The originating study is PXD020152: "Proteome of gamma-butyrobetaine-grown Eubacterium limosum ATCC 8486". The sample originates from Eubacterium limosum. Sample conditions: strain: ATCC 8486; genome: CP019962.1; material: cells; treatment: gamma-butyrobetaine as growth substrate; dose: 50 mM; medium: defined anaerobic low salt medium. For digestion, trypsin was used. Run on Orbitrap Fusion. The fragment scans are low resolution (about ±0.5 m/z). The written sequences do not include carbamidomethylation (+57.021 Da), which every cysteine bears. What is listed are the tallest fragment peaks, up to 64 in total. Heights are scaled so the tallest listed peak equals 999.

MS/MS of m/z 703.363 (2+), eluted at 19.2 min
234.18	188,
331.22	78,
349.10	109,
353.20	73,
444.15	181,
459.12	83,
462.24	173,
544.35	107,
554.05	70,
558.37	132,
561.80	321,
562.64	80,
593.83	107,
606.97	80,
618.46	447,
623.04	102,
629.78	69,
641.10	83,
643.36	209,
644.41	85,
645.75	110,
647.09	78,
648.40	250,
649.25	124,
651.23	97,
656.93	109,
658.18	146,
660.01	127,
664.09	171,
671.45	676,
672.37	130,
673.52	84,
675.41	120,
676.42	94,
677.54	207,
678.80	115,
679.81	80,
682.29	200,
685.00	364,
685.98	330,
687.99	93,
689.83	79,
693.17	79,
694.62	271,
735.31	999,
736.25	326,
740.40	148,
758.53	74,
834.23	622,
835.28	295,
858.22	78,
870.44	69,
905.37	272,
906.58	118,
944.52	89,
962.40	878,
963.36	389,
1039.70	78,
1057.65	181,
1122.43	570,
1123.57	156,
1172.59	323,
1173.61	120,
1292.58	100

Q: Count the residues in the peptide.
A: A total of 13 residues.

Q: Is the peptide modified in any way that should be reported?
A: No modification to report.

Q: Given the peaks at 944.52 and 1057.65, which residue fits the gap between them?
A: The gap equals 113.13 and corresponds to leucine or isoleucine (L/I), which has a residue mass of 113.08.

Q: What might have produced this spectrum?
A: LGLCGAVSWLDSK (prob. 0.99)

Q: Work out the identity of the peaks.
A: 234.18 y2 | 349.10 y3 | 462.24 y4 | 648.40 y5 | 735.31 y6 | 834.23 y7 | 905.37 y8 | 962.40 y9 | 1122.43 y10 | 561.80 y10++ | 618.46 y11++ | 1292.58 y12 | 647.09 y12++ | 444.15 b4 | 671.45 b7 | 758.53 b8 | 944.52 b9 | 1057.65 b10 | 1172.59 b11 | 331.22 y3-H2O | 554.05 b6-H2O | 740.40 b8-H2O | 1039.70 b10-H2O | 694.62 prec-H2O++ | 649.25 y5 iso1 | 672.37 b7 iso1 | 736.25 y6 iso1 | 835.28 y7 iso1 | 963.36 y9 iso1 | 1123.57 y10 iso1 | 1173.61 b11 iso1

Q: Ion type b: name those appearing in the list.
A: b4, b7, b8, b9, b10 and b11.

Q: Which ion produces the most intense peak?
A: m/z 735.31 is assigned as y6, that is, the last 6 residues (SWLDSK), charge 1+.